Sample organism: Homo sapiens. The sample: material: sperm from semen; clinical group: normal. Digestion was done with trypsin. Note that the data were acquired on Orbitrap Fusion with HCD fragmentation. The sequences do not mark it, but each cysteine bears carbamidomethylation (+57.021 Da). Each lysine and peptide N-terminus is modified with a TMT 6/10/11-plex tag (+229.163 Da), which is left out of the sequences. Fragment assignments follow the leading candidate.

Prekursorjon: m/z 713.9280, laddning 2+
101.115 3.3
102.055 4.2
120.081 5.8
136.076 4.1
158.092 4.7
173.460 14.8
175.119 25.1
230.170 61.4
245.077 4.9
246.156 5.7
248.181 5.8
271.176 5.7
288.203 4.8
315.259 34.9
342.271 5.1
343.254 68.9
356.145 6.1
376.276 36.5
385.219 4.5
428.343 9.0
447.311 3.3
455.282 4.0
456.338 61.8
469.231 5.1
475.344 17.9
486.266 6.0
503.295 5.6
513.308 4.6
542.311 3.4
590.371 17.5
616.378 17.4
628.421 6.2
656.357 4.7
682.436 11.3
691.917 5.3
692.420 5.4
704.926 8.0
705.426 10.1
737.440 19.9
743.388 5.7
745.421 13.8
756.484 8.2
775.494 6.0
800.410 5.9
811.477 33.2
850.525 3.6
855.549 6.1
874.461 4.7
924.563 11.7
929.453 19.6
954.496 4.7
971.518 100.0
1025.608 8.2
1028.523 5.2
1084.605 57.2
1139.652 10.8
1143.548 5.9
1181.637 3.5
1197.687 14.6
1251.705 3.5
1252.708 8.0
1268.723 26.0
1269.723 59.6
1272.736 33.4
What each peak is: 102.055 [immonium E]; 158.092 [y1-17]; 175.119 [y1]; 230.170 [whole tag]; 271.176 [y2-17]; 288.203 [y2]; 315.259 [a1]; 343.254 [b1]; 356.145 [internal PEE]; 385.219 [y3-17]; 428.343 [a2]; 456.338 [b2]; 469.231 [internal LPEE]; 486.266 [y8^2+]; 503.295 [y4]; 616.378 [y5]; 682.436 [b4]; 704.926 [precursor-18^2+]; 705.426 [precursor-18^2+ 13C]; 745.421 [y6]; 811.477 [b5]; 874.461 [y7]; 924.563 [b6]; 954.496 [y8-17]; 971.518 [y8]; 1025.608 [b7]; 1084.605 [y9]; 1139.652 [b8]
Putative peptide: ILPEEITNLR
Probability: 0.99
Precursor error: +1.4 ppm | Bond coverage: 9 of 9 | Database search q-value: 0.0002 | From protein: Leucine-rich repeat-containing protein 40 (LRRC40, Q9H9A6) | Position in protein: 142-151 | Protein's organism: Homo sapiens | Residues whose order the peaks leave open: none